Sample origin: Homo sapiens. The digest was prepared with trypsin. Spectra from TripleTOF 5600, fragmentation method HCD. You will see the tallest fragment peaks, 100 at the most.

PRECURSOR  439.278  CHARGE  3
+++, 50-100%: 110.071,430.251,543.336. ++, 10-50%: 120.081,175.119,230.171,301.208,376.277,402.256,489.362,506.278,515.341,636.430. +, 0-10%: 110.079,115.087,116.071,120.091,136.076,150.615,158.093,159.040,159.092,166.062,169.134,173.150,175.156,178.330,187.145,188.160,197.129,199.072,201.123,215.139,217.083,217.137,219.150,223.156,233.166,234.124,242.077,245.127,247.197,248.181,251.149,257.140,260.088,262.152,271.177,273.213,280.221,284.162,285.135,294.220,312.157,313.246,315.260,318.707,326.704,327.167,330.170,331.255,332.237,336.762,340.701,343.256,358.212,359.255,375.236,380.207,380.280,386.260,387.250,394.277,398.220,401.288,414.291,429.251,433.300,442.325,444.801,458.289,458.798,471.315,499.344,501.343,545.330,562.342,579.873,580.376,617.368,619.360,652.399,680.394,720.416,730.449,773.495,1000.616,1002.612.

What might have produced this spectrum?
{"(tmt)-AEIHFLK(tmt)": 0.99}

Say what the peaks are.
H immonium 110.071
F immonium 120.081
internal IH-CO 223.156
intact tag 230.171
internal IH 251.149
internal HF-CO 257.140
a1 273.213
internal HF 285.135
b1 301.208
b4²⁺ 340.701
y1 376.277
y4²⁺ 387.250
internal IHF 398.220
a2 402.256
b2 430.251
y2 489.362
a3 515.341
b3 543.336
y3 636.430
a4 652.399
b4 680.394
y4 773.495

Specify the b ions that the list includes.
b1, b2, b3 and b4.